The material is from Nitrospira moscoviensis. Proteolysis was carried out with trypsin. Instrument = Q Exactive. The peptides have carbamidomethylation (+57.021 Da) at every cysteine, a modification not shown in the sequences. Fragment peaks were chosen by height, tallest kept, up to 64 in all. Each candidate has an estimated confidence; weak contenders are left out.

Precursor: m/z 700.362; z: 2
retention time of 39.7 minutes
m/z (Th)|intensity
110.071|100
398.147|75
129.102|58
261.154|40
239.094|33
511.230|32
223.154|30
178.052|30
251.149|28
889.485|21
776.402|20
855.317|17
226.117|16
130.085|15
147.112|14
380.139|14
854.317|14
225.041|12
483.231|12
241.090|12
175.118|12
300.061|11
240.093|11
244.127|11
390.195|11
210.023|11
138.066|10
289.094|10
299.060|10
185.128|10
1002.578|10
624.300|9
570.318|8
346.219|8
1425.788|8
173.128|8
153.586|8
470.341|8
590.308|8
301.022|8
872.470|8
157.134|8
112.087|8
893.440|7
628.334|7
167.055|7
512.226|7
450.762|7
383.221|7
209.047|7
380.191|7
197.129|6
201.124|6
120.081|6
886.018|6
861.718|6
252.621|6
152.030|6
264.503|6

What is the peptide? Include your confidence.
* MEHIISVTVENK (prob. 99%)

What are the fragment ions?
110.071 [H immonium], 129.102 [y1-H2O+], 130.085 [y1-NH3+], 147.112 [y1+], 173.128 [internal-IS-CO], 201.124 [internal-IS], 223.154 [internal-HI-CO], 244.127 [y2-NH3+], 251.149 [internal-HI], 261.154 [y2+], 380.139 [b3-H2O+], 380.191 [y7-NH3++], 390.195 [y3+], 398.147 [b3+], 483.231 [a4+], 511.230 [b4+], 570.318 [y10++], 590.308 [y5+], 776.402 [y7+], 872.470 [y8-NH3+], 889.485 [y8+], 893.440 [b8-H2O+], 1002.578 [y9+]